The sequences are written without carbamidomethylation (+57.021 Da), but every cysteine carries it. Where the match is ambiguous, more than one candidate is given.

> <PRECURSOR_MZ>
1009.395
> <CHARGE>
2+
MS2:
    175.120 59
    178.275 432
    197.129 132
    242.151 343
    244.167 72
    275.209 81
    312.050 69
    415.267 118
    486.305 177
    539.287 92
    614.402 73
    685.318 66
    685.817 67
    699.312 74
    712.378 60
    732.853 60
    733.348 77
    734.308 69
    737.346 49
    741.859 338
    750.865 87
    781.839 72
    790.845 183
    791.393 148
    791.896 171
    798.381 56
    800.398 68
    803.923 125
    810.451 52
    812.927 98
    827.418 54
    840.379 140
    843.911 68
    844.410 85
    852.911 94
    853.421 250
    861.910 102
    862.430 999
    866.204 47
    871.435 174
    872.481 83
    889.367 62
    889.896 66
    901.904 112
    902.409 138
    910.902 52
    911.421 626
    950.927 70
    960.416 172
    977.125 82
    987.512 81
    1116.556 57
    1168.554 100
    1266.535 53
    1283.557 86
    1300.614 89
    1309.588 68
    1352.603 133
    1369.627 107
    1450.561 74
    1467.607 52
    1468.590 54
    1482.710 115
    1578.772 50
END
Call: AAVLS[Phospho]DS[Phospho]EDEEKAS[Phospho]AKK (0.99)
Molecular formula: C73H127N20O40P3
Measured neutral mass: 2016.775 Da
Order taken from the database: A1-V3, L4-E11, K12-A15
Peak identities: 242.15 is b3+, 275.21 is y2+, 415.27 is y4-H3PO4+, 486.31 is y5-H3PO4+, 539.29 is b6-H3PO4+, 614.40 is y6-H3PO4+, 712.38 is y6+, 872.48 is y8-H3PO4+, 889.37 is y15-H3PO4++, 960.42 is prec-H3PO4++, 987.51 is y9-H3PO4+, 1116.56 is y10-H3PO4+, 1283.56 is y11-H3PO4+

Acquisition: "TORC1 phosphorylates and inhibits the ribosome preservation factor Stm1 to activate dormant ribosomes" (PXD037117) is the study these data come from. Species listed for the study: Saccharomyces cerevisiae and Homo sapiens. Conditions of this sample: extract: phosphopeptides (Fe(III)-IMAC enrichment). The instrument in this experiment was Orbitrap Fusion Lumos.